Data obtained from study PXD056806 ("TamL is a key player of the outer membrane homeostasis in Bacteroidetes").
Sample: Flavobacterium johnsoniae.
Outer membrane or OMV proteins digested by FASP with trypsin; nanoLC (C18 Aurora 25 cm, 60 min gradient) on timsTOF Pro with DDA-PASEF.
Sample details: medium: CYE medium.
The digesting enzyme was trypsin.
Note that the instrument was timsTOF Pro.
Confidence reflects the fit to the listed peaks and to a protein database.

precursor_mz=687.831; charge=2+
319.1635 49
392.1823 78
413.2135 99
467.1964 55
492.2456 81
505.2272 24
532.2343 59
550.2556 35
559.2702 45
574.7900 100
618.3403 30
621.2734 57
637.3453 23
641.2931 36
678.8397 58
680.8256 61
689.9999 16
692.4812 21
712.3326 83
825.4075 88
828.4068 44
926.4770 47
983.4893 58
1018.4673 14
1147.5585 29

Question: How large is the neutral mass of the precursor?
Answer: With 1.00728 as the proton mass, (m/z − 1.00728) × 2 = 1373.647 Da.

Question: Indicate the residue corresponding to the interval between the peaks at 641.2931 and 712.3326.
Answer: Observed difference: 71.0395. Matching residue: alanine (A). Residue mass: 71.0371.

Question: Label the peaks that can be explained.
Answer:
319.1635 y3
392.1823 b3
413.2135 y8²⁺
492.2456 y10²⁺
532.2343 b5-H2O
550.2556 b5
641.2931 y6
678.8397 p-H2O²⁺
712.3326 y7
825.4075 y8
926.4770 y9
983.4893 y10

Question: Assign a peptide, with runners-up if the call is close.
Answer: IDYGTIAHNADGK
Match confidence: 90%

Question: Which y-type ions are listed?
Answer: y3, y6, y7, y8, y9 and y10.

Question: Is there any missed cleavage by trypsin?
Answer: No site was missed.

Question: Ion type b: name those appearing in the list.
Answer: b3 and b5.

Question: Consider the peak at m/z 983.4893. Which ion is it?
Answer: m/z 983.4893, ion y10, the last 10 residues (GTIAHNADGK), charge 1+.